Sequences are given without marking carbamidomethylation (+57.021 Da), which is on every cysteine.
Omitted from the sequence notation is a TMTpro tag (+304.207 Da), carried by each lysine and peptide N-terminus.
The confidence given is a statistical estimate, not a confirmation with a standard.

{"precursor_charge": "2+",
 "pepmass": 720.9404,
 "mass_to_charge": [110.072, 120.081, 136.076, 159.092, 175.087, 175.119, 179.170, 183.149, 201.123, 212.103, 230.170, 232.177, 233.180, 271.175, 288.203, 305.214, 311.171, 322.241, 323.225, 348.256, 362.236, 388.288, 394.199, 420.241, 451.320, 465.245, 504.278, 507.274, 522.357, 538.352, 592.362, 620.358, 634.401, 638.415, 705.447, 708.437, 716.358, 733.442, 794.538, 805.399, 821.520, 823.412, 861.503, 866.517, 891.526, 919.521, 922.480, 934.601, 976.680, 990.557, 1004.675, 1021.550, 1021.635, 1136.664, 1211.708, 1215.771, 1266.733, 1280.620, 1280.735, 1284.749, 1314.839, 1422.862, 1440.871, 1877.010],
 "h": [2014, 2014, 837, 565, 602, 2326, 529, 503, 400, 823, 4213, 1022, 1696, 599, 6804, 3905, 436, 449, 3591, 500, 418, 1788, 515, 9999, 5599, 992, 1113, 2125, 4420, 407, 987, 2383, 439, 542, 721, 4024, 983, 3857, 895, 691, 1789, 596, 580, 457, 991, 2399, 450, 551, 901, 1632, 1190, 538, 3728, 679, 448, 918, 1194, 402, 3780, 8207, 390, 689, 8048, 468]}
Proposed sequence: N(+0.98)SILWAK
Certainty: 99%
Intensity explained: 49%
Source protein: Titin (TTN, A0A9F5I8Y1)
Position in protein: 23840-23846
Protein's organism: Python bivittatus
Fragment assignments: 420.241 [b1] | 1440.871 [precursor] | 451.320 [y1] | 522.357 [y2] | 708.437 [y3] | 305.214 [intact tag] | 733.442 [b4] | 1021.635 [y6] | 919.521 [b5] | 620.358 [b3] | 507.274 [b2] | 821.520 [y4] | 990.557 [b6] | 891.526 [a5] | 592.362 [a3] | 705.447 [a4] | 159.092 [W immonium] | 934.601 [y5]

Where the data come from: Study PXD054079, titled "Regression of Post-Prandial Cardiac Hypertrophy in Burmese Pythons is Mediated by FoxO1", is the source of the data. Source species: Python bivittatus. Sample details: material: heart ventricle tissue; mixed: pooled feeding timepoints (TMT multiplex). Peptides were produced with trypsin as the protease. MS used: Q Exactive HF-X. Multiply charged fragments may be listed at their singly charged m/z, since the data were charge-deconvoluted.